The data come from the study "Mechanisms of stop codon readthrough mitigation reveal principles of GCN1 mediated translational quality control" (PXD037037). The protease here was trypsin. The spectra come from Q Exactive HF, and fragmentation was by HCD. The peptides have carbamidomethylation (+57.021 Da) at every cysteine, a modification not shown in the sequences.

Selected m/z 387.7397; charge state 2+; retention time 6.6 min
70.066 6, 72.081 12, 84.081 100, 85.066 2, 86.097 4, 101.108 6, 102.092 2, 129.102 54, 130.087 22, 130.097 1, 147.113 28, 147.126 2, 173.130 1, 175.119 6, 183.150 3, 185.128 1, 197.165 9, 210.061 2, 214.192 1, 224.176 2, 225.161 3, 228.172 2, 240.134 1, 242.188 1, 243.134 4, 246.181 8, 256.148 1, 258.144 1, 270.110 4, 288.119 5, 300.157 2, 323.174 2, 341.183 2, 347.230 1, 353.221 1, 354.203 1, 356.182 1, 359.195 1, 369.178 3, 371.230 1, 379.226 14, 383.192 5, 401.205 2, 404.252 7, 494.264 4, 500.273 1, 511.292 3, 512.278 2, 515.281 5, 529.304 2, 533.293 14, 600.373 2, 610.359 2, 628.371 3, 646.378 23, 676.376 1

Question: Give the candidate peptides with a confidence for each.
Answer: {"KLEGTVK": "99%"}

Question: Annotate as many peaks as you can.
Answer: Imm-V = 72.08, Imm-K-NH3 = 84.08, Imm-L/I = 86.10, a(1) = 101.11, y(1)-H2O = 129.10, y(1)-NH3 = 130.09, y(1) = 147.11, a(2) = 214.19, b(2)-H2O = 224.18, b(2)-NH3 = 225.16, y(2)-H2O = 228.17, b(2) = 242.19, internal LE = 243.13, y(2) = 246.18, b(5)-H2O++ = 256.15, y(5)-H2O++ = 258.14, internal EGT-H2O = 270.11, internal EGT = 288.12, internal LEG = 300.16, y(3) = 347.23, b(3)-H2O = 353.22, b(3)-NH3 = 354.20, b(3) = 371.23, parent-NH3++ = 379.23, internal LEGT = 401.21, y(4) = 404.25, b(5)-H2O = 511.29, b(5)-NH3 = 512.28, y(5)-H2O = 515.28, b(5) = 529.30, y(5) = 533.29, a(6) = 600.37, b(6)-H2O = 610.36, b(6) = 628.37, y(6) = 646.38

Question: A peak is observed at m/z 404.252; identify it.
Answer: m/z 404.252 represents y(4), namely the last 4 residues (GTVK), charge 1+.

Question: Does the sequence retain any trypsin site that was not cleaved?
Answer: The number of missed sites is 1: after K1.

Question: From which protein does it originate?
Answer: Large ribosomal subunit protein uL11 (rpl-12, P61866, Caenorhabditis elegans), residues 124 to 130.